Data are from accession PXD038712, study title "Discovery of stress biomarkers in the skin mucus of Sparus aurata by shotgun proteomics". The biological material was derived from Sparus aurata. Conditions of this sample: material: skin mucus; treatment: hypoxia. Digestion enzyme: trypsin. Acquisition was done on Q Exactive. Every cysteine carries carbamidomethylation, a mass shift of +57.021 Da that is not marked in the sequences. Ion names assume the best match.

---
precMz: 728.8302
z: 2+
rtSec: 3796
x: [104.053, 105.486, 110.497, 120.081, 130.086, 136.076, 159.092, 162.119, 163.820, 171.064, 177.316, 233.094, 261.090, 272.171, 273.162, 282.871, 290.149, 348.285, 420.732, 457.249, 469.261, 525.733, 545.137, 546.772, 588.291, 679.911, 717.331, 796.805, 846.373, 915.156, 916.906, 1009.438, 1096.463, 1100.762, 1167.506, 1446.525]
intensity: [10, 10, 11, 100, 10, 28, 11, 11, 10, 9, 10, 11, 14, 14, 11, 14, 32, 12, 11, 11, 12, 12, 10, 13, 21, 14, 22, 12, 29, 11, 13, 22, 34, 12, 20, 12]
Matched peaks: 272.17 = y2; 588.29 = y5; 717.33 = y6; 846.37 = y7; 1009.44 = y8; 1096.46 = y9; 1167.51 = y10; 290.15 = b3; 104.05 = M immonium; 120.08 = F immonium; 136.08 = Y immonium
Ranking:
* AAFASYEEANMPR [confident, 99%]
Mods: none; Elemental formula: C63H93N17O21S; Error: +0.4 ppm; Matched intensity: 54%; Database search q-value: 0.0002; Source protein: Coiled-coil domain containing 124 (CCDC124, A0A671UEC0); Location: 171-183; Protein's organism: Sparus aurata; Residues whose order the peaks leave open: A1-F3, A9-M11, P12-R13